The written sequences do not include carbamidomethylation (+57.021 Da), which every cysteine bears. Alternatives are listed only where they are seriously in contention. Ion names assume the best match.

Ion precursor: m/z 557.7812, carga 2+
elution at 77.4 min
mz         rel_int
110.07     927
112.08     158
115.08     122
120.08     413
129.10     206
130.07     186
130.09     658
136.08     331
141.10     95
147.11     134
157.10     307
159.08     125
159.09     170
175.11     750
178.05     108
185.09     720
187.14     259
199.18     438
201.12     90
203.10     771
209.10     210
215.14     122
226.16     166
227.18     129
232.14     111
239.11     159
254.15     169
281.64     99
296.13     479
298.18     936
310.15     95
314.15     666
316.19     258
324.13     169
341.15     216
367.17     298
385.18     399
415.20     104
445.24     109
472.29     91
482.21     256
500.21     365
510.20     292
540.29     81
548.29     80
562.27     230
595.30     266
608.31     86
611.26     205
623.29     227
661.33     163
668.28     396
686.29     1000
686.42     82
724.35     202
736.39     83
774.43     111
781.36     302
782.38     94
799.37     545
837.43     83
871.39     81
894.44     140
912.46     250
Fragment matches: y3 at 314.15; y4 at 385.18; y5 at 500.21; y6 at 686.29; y7 at 799.37; y8 at 912.46; b2 at 203.10; b3 at 316.19; y2-18 at 159.08; y3-18 at 296.13; y4-18 at 367.17; y6-18 at 668.28; y7-18 at 781.36; y8-18 at 894.44; b2-18 at 185.09; b3-18 at 298.18; a2 at 175.11; internal-TI-28 at 187.14; internal-II-28 at 199.18; internal-AH at 209.10; internal-TI at 215.14; internal-II at 227.18; internal-HT at 239.11; internal-AHT at 310.15; internal-DAH at 324.13; internal-IWD at 415.20; imm(H) at 110.07; imm(W) at 159.09
Top hit: TTIIWDAHTG
Confidence in the match: 0.99
Calculated mass: 1113.5455 Da
Mass error: +2.1 ppm
Matched intensity: 64%
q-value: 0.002
Neutral mass: 1113.548 Da
Cleavage: one end was not made by the enzyme

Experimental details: The specimen is from Mus musculus. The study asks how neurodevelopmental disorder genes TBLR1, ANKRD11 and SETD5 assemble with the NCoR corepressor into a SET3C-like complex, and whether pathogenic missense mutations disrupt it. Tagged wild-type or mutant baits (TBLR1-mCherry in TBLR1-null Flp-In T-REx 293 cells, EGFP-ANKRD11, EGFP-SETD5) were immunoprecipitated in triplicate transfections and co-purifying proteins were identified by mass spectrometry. Recorded for this sample: strain: Flp-In T-REx 293; material: cells; genotype: TBLR1 knockout; treatment: bait: wild-type TBLR1-mCherry. Enzymatic digestion was performed using trypsin. Method used for fragmentation: HCD.